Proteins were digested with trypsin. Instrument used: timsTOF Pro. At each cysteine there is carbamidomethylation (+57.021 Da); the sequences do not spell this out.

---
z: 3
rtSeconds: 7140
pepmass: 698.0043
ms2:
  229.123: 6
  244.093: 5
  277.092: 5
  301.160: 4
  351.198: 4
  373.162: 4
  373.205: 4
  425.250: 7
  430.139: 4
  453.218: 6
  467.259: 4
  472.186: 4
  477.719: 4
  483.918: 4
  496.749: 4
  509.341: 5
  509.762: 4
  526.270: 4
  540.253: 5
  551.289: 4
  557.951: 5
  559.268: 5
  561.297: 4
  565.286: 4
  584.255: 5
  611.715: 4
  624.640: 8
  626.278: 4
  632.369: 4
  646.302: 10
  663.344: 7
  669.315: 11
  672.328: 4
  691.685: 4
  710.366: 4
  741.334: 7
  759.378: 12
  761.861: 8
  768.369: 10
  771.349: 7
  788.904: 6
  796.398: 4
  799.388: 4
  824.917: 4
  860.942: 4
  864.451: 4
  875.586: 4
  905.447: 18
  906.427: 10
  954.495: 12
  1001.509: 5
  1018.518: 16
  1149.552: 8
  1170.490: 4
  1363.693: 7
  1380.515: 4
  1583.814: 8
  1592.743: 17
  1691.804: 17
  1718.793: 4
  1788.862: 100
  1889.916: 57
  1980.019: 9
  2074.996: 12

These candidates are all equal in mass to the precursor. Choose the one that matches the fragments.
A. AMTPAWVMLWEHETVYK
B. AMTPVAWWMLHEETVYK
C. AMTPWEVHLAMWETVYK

Final answer: B, AMTPVAWWMLHEETVYK. Count of matched b and y ions: 6 for A, 9 for B and 3 for C.

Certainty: 0.99
Ions assigned:
ion	m/z
WW internal	373.162
y7++	453.218
y8++	509.762
y6	768.369
y8	1018.518
y9	1149.552
y12	1592.743
y13	1691.804
y14	1788.862
y15	1889.916